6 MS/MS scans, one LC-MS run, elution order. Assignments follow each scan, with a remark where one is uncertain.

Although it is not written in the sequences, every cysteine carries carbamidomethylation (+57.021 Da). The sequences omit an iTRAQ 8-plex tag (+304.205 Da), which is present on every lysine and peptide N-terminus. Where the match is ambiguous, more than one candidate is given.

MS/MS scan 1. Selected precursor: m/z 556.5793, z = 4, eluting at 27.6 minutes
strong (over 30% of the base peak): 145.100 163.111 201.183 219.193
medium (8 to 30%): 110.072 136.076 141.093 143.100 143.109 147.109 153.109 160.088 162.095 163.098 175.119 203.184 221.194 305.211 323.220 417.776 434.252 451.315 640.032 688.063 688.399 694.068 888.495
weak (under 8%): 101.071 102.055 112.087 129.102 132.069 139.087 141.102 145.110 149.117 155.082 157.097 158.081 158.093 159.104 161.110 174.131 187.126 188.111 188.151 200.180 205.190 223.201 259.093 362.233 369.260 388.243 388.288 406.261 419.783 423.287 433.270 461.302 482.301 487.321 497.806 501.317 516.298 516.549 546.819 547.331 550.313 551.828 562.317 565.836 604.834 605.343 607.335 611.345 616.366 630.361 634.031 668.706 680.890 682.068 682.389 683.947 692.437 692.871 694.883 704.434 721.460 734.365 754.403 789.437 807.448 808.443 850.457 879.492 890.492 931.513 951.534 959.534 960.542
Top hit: TKYEEEINKR picked at isotope +1
Confidence: 0.90
Runners-up: none
Elemental formula: C77[13C]21H164N25[15N]3O29 | Monoisotopic mass: 2221.2835 Da | Observed mass: 2222.288 Da (M+1 peak)
Assignments: 102.055: Imm-E; 112.087: Imm-R-NH3; 136.076: Imm-Y; 158.093: y(1)-NH3; 175.119: y(1); 305.211: intact tag; 406.261: b(1); 417.776: y(4)(2+); 419.783: b(2)(2+); 482.301: y(5)(2+); 501.317: b(3)(2+); 546.819: y(6)(2+); 551.828: p-H2O(4+); 565.836: b(4)(2+); 611.345: y(7)(2+); 630.361: b(5)(2+); 692.871: y(8)(2+); 694.883: b(6)(2+); 704.434: y(3)-NH3; 721.460: y(3); 808.443: b(8)(2+)

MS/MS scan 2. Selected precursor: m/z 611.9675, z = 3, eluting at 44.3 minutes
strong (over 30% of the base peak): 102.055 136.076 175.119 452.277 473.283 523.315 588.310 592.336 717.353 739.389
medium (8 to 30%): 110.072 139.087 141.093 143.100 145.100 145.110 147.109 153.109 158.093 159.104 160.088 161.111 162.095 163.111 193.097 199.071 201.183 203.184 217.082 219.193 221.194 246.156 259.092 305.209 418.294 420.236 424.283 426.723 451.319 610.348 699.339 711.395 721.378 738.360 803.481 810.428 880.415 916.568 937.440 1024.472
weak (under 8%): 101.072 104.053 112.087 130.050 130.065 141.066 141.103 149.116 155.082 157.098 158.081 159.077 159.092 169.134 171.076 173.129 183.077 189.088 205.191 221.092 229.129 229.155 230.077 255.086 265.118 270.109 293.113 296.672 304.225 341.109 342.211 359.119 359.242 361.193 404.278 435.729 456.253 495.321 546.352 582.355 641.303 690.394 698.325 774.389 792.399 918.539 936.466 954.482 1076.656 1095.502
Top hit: FASEASGYQ(deam)DNIAR
Confidence: 0.99
Runners-up: none
Elemental formula: C72[13C]7H120N21[15N]O28 | Monoisotopic mass: 1832.8848 Da | Observed mass: 1832.881 Da
Assignments: 102.055: Imm-E; 112.087: Imm-R-NH3; 136.076: Imm-Y; 141.066: internal AS-H2O; 158.093: y(1)-NH3; 159.077: internal AS; 175.119: y(1); 189.088: internal SE-CO; 193.097: internal GY-CO; 199.071: internal SE-H2O; 217.082: internal SE; 221.092: internal GY; 229.129: y(2)-NH3; 230.077: internal DN; 246.156: y(2); 265.118: internal YQ(deam)-CO; 293.113: internal YQ(deam); 342.211: y(3)-NH3; 359.119: internal Q(deam)DN; 359.242: y(3); 424.283: a(1); 452.277: b(1); 456.253: y(4)-NH3; 473.283: y(4); 495.321: a(2); 523.315: b(2); 582.355: a(3); 588.310: y(5); 592.336: b(3)-H2O; 610.348: b(3); 699.339: y(6)-H2O; 711.395: a(4); 717.353: y(6); 721.378: b(4)-H2O; 739.389: b(4); 810.428: b(5); 880.415: y(7); 936.466: b(7)-H2O; 937.440: y(8); 954.482: b(7); 1024.472: y(9); 1095.502: y(10)

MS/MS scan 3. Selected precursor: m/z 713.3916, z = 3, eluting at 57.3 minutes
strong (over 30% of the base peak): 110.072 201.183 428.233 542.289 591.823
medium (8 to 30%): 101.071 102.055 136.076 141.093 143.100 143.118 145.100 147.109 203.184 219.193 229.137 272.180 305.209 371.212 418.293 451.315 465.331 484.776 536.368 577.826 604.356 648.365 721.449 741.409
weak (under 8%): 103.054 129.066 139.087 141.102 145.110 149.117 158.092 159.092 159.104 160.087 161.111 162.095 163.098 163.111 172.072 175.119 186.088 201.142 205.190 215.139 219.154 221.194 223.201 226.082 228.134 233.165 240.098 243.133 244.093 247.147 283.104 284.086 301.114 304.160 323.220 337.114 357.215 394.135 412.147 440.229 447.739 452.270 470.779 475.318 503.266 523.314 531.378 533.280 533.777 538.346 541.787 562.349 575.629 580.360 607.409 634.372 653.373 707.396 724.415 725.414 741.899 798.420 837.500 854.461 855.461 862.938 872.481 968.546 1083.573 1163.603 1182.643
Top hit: FATTFYQHLADSK picked at isotope +1
Confidence: 0.90
Runners-up: none
Elemental formula: C85[13C]14H149N23[15N]2O27 | Monoisotopic mass: 2136.1465 Da | Observed mass: 2137.153 Da (M+1 peak)
Assignments: 101.071: Imm-Q; 110.072: Imm-H; 136.076: Imm-Y; 451.315: y(1); 523.314: b(2); 538.346: y(2); 653.373: y(3); 707.396: b(4)-H2O; 724.415: y(4); 725.414: b(4); 837.500: y(5); 854.461: b(5)-H2O; 855.461: b(5)-H2O iso1; 872.481: b(5); 1163.603: b(7)

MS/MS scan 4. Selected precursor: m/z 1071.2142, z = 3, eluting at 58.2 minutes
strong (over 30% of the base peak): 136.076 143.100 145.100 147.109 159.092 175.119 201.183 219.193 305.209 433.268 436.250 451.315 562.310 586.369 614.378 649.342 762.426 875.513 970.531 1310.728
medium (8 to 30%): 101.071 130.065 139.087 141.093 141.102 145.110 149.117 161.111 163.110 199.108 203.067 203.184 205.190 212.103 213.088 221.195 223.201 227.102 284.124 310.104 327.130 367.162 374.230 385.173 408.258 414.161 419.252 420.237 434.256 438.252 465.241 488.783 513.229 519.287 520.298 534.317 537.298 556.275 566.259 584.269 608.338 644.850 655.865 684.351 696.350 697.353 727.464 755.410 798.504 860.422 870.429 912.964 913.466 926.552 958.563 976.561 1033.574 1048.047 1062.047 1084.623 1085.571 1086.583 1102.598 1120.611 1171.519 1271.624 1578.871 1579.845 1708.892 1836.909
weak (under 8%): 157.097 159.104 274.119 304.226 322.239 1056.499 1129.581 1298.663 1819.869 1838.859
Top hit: NTEILTGSWSDQTYPEGTQAIYK picked at isotope +1
Confidence: 0.90
Runners-up: NTEILTGSWSDQ(deam)TYPEGTQAIYK, 0.05
Deamidation and a 13C precursor both add about 1 Da.
Elemental formula: C129[13C]14H220N34[15N]2O47 | Monoisotopic mass: 3209.6342 Da | Observed mass: 3210.621 Da (M+1 peak)
Assignments for the first candidate: 101.071: Imm-Q; 136.076: Imm-Y; 159.092: Imm-W; 284.124: internal PEG; 305.209: intact tag; 385.173: internal PEGT; 419.252: b(1); 451.315: y(1); 513.229: internal PEGTQ; 520.298: b(2); 614.378: y(2); 649.342: b(3); 655.865: y(9)(2+); 727.464: y(3); 762.426: b(4); 798.504: y(4); 875.513: b(5); 926.552: y(5); 958.563: b(6)-H2O; 976.561: b(6); 1033.574: b(7); 1084.623: y(7); 1102.598: b(8)-H2O; 1120.611: b(8); 1310.728: y(9)

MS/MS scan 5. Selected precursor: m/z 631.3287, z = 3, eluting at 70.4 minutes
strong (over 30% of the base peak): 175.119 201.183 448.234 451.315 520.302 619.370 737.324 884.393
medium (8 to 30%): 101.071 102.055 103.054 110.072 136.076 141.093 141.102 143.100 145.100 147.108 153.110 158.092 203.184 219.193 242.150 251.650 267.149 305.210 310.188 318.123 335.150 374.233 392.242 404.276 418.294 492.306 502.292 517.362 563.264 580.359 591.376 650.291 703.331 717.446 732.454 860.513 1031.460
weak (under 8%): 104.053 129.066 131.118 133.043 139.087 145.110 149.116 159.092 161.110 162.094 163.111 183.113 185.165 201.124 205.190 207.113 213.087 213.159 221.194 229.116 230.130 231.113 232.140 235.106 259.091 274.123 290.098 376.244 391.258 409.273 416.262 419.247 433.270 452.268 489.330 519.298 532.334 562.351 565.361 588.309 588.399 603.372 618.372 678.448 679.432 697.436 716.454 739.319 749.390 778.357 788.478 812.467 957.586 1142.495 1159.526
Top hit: SQVLQFFSSDICR picked at isotope +1
Confidence: 0.99
Runners-up: none
Elemental formula: C76[13C]7H131N22[15N]O25S | Monoisotopic mass: 1889.9612 Da | Observed mass: 1890.964 Da (M+1 peak)
Assignments: 101.071: Imm-Q; 133.043: Imm-C(cam); 158.092: y(1)-NH3; 175.119: y(1); 185.165: internal VL-CO; 201.124: internal DI-CO; 207.113: internal FS-CO; 213.159: internal VL; 229.116: internal DI; 235.106: internal FS; 242.150: internal LQ; 274.123: internal IC; 290.098: internal SSD; 318.123: y(2)-NH3; 335.150: y(2); 392.242: b(1); 448.234: y(3); 492.306: a(2); 502.292: b(2)-H2O; 520.302: b(2); 563.264: y(4); 591.376: a(3); 619.370: b(3); 650.291: y(5); 732.454: b(4); 737.324: y(6); 860.513: b(5); 884.393: y(7); 1031.460: y(8); 1142.495: y(9)-NH3; 1159.526: y(9)

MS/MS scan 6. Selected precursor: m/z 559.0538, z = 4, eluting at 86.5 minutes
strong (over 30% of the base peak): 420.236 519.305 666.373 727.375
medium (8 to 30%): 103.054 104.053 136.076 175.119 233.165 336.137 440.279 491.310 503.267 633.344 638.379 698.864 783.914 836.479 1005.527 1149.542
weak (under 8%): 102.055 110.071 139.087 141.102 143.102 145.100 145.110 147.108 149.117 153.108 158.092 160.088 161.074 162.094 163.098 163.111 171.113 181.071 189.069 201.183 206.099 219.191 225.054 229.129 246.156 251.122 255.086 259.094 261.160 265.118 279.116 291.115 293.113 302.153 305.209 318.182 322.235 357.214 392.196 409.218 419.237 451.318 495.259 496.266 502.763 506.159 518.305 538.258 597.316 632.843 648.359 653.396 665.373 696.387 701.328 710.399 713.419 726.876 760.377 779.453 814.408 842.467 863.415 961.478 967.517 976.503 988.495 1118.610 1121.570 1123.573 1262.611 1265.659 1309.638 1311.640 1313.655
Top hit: none found
Observed mass: 2232.186 Da

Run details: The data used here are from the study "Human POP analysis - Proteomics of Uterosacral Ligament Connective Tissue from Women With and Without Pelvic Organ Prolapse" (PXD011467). Material from Homo sapiens was analysed. Conditions of this sample: material: uterosacral ligament connective tissue. Digestion was done with trypsin. Note that the instrument was Q Exactive.